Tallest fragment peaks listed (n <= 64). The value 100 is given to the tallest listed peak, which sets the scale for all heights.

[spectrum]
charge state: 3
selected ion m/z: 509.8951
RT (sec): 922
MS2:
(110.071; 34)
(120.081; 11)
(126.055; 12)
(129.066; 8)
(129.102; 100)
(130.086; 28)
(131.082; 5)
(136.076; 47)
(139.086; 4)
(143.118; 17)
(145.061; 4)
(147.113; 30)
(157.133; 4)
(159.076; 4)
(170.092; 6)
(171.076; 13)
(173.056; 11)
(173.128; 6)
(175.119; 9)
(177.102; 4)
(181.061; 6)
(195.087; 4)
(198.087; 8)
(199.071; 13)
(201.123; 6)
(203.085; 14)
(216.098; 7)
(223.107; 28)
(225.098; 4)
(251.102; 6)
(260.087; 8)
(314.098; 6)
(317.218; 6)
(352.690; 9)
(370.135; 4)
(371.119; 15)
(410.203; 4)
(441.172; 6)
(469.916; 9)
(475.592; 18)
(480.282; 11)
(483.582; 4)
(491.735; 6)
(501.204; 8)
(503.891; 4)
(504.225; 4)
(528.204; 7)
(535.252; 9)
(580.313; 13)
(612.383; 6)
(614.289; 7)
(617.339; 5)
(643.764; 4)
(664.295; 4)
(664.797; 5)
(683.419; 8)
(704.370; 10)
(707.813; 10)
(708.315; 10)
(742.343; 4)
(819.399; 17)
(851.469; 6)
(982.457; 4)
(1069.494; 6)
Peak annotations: 147.113 (y1) | 317.218 (y3) | 480.282 (y4) | 617.339 (y5) | 704.370 (y6) | 352.690 (y6(2+)) | 819.399 (y7) | 410.203 (y7(2+)) | 982.457 (y8) | 491.735 (y8(2+)) | 1069.494 (y9) | 535.252 (y9(2+)) | 216.098 (b2) | 129.102 (y1-H2O) | 130.086 (y1-NH3) | 198.087 (b2-H2O) | 199.071 (b2-NH3) | 314.098 (b3-NH3) | 370.135 (b4-H2O) | 371.119 (b4-NH3) | 441.172 (b5-H2O) | 528.204 (b6-H2O) | 503.891 (precursor-H2O(3+)) | 129.066 (internal GA) | 131.082 (internal AS-CO) | 145.061 (internal DG-CO) | 159.076 (internal AS) | 173.056 (internal DG) | 223.107 (internal SY-CO) | 225.098 (internal SH) | 251.102 (internal SY) | 260.087 (internal SDG) | 110.071 (imm H) | 136.076 (imm Y) | 504.225 (precursor-H2O(3+) iso1)
Sequence: QSDGASYDSHYGIK [very strong, 99%]
Calculated monoisotopic mass: 1526.6638 Da
Precursor mass error: -0.2 ppm
Explained intensity: 67%
Species: Aliivibrio salmonicida
Order not shown by the fragments: Q1-S2, D3-A5, G12-I13

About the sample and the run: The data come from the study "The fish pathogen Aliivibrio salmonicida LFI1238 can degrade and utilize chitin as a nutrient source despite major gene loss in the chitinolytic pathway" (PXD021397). The biological source of the sample is Aliivibrio salmonicida LFI1238. Conditions of this sample: strain: LFI1238; medium: minimal medium with 1% beta-chitin as sole carbon source; time: mid-exponential phase. The digest was prepared with trypsin. Mass spectrometer: Q Exactive. Fragmentation method: HCD.